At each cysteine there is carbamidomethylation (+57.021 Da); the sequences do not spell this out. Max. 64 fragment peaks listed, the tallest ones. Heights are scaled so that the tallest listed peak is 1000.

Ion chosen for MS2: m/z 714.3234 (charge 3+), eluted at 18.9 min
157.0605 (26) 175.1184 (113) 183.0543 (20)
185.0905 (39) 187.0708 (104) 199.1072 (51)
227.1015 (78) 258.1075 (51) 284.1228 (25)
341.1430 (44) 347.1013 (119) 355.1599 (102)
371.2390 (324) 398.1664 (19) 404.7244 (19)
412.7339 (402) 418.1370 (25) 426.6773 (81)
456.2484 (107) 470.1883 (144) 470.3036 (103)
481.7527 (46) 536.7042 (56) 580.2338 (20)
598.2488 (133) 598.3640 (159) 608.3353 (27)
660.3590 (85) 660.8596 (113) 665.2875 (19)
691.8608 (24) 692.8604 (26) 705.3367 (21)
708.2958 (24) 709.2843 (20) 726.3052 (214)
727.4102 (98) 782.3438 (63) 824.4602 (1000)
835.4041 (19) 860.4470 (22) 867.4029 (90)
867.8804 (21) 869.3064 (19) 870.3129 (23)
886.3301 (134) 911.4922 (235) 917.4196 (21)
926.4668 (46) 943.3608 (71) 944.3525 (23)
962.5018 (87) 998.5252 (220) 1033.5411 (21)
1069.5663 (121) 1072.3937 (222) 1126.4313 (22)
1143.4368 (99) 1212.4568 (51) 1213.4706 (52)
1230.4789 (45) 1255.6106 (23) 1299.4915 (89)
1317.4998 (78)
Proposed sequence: PGEGEQQCGEASSPEQVPVR - 0.99
Formula: C86H137N27O35S
Share of listed intensity explained: 83%
Protein's organism: Homo sapiens
Observed mass: 2139.948 Da
Residues the ladder does not order: P1-E3, P18-V19
What each peak is:
y1 175.1184
y3 371.2390
y4 470.3036
y5 598.3640
y6 727.4102
y7 824.4602
y7^2 412.7339
y8 911.4922
y8^2 456.2484
y9 998.5252
y10 1069.5663
y12 1255.6106
b3 284.1228
b4 341.1430
b5 470.1883
b6 598.2488
b7 726.3052
b8 886.3301
b9 943.3608
b10 1072.3937
b11 1143.4368
b12 1230.4789
b13 1317.4998
b6-H2O 580.2338
b7-H2O 708.2958
b7-NH3 709.2843
b8-NH3 869.3064
b12-H2O 1212.4568
b13-H2O 1299.4915
int(SP) 185.0905
int(GE) 187.0708
int(PE-CO) 199.1072
int(PE) 227.1015
int(EQ) 258.1075
int(CGE) 347.1013
int(PEQ) 355.1599
int(CGEA) 418.1370
b12-H2O+i 1213.4706

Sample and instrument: Species sampled: Homo sapiens. Recorded for this sample: run type: fraction series; strain: Jurkat; material: cell lysate; extract: ubiquitinated peptides (COFRADIC enrichment); method: Q Exactive. Ion dissociation was performed by HCD.